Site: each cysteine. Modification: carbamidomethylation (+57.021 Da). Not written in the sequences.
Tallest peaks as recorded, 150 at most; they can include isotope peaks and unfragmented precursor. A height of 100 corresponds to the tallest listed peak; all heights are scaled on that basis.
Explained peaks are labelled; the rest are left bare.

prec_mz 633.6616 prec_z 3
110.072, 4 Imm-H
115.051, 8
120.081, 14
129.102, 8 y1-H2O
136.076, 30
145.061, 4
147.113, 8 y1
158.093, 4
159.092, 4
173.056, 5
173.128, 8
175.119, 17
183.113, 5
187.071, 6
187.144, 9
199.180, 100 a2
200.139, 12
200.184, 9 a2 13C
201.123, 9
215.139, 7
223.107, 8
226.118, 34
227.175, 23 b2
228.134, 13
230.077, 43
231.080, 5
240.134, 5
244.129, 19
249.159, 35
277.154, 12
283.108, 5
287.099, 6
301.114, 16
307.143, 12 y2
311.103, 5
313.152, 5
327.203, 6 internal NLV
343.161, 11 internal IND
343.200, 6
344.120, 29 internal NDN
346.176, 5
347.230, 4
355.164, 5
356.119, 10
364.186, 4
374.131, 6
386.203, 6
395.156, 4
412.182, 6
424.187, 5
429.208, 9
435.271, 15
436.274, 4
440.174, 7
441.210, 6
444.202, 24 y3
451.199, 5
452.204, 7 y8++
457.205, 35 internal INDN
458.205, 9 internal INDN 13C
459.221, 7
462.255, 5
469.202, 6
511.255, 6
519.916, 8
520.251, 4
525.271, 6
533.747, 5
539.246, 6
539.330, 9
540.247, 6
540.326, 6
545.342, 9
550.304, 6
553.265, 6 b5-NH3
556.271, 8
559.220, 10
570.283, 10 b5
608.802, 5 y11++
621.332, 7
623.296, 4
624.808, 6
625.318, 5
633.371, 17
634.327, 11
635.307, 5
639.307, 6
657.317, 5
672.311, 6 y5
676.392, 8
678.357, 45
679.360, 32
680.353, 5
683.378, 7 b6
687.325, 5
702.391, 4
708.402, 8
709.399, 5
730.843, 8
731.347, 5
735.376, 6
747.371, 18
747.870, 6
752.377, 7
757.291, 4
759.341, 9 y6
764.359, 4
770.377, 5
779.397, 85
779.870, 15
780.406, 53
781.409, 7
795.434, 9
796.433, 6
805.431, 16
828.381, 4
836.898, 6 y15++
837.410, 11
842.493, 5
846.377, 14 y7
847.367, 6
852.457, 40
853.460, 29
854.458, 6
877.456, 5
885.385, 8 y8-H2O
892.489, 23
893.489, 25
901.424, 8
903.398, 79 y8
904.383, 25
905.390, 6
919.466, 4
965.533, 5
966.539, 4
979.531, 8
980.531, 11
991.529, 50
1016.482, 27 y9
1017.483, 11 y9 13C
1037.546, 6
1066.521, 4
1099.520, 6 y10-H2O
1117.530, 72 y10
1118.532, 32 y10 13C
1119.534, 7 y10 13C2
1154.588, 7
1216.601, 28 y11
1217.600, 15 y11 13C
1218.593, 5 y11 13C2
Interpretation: IINDNLVTIGSSLDHCK - 99%
Modifications: only the fixed ones; Calculated mass: 1897.9568 Da; Intensity explained: 33%; Cleavages seen: 12 of 16; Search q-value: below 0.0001; Stretches of unproven order: N3-N5, L13-D14

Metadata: Proteolytic enzyme: trypsin. Which fragmentation method? HCD.